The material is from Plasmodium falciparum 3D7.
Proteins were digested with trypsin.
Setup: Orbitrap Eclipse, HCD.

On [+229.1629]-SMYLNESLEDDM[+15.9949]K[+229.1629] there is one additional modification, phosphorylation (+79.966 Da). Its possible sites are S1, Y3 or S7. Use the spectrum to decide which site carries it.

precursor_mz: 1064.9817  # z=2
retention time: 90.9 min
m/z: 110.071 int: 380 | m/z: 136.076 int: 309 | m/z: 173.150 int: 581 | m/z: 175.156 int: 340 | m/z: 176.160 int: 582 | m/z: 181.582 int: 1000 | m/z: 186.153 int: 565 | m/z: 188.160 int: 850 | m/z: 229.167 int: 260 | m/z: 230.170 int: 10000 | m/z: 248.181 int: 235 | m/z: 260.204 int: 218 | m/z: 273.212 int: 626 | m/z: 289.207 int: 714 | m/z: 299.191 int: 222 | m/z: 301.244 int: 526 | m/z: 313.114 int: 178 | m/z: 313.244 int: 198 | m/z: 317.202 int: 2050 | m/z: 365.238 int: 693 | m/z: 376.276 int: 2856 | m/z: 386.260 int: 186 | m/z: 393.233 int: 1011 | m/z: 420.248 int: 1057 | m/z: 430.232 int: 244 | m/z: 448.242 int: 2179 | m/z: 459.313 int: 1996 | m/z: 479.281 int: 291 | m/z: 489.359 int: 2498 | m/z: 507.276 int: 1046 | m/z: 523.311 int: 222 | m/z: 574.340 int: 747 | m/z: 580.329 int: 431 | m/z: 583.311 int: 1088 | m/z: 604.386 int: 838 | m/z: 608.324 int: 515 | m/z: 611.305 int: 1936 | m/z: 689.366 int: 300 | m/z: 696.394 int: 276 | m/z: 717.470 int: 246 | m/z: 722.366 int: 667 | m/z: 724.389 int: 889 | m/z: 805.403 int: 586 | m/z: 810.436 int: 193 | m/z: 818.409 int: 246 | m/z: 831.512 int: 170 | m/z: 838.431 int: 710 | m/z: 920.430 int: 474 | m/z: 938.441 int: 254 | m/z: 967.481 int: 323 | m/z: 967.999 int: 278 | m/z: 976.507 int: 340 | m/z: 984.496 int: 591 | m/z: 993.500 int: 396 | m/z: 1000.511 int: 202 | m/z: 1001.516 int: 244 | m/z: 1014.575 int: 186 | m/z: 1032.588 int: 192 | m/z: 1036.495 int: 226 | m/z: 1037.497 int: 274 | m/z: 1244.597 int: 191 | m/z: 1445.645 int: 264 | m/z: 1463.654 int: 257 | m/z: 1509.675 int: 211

The site turns out to be S7: [+229.1629]-SMYLNES[+79.9663]LEDDM[+15.9949]K[+229.1629]. When tested against b3 at 611.305, b4 at 724.389 and b5 at 838.431, the placement at S7 holds and the placement at Y3 does not. Looking at b1 at 317.202, b2 at 448.242 and b3 at 611.305, the match is with S7, not with S1.

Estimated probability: 0.99
Peak labels: 376.276 y1, 523.311 y2, 317.202 b1, 448.242 b2, 611.305 b3, 724.389 b4, 838.431 b5, 967.481 b6, 459.313 y2-CH4SO, 574.340 y3-CH4SO, 689.366 y4-CH4SO, 818.409 y5-CH4SO, 430.232 b2-H2O, 1036.495 b7-H3PO4, 289.207 a1, 420.248 a2, 583.311 a3, 696.394 a4, 810.436 a5, 136.076 Y immonium, 230.170 intact tag, 1037.497 b7-H3PO4 M+1